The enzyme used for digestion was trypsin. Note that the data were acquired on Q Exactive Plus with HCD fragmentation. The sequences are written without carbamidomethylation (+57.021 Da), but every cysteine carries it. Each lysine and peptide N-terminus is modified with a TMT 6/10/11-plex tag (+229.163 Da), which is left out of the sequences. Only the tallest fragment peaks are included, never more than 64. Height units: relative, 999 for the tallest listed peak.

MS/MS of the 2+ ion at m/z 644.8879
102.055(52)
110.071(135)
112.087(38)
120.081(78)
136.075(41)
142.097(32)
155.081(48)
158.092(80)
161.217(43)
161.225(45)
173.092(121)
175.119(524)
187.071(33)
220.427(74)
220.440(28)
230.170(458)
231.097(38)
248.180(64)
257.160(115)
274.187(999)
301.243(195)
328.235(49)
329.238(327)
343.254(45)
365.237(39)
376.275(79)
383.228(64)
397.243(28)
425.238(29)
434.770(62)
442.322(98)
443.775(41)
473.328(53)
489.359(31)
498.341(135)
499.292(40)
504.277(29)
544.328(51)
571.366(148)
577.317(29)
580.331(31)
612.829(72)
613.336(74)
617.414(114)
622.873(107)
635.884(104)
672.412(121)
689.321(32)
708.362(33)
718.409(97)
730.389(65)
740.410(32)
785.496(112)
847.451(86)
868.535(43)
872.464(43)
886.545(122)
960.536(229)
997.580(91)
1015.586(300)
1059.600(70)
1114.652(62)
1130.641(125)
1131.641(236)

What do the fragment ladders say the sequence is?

The precursor appears at m/z 644.8879 with charge 2+; its neutral mass is 1287.761 Da.

y series from the C-terminal end, starting value H2O + H+ (19.018):
y1 175.119: +156.101 = R
y2 274.187: +99.068 = V
y4 504.277: +230.090 = a gap that fits E + T, or M + V (order open)
y6 718.409: +214.132 = a gap that fits L/I + T (order open)
y7 847.451: +129.042 = E
y8 960.536: +113.085 = L/I
From the last y ion to the whole peptide (MH+): 328.23 = V with the terminal +229.16

b ions: N-terminus first, starting mass one proton (1.007):
b1 329.238: +328.231 = V with the terminal +229.16
b2 442.322: +113.084 = L/I
b3 571.366: +129.044 = E
b4 672.412: +101.046 = T
b5 785.496: +113.084 = L/I
b6 886.545: +101.049 = T
b7 1015.586: +129.041 = E
b8 1114.652: +99.066 = V
Last b -> MH+ - H2O (whole peptide): 156.11 = R

Matched to VLETLTEVR, 1287.760 Da calc. Note that the steps do not separate L from I.

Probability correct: 99%
Marked peaks:
immonium E: 102.055
immonium R-NH3: 112.087
y1-NH3: 158.092
y1: 175.119
whole tag: 230.170
int(ET): 231.097
y2-NH3: 257.160
y2: 274.187
a1: 301.243
b1: 329.238
b2: 442.322
y4: 504.277
b3: 571.366
precursor-H2O 2+: 635.884
b4: 672.412
y6: 718.409
b5: 785.496
y7: 847.451
b6-H2O: 868.535
b6: 886.545
y8: 960.536
b7-H2O: 997.580
b7: 1015.586
b8: 1114.652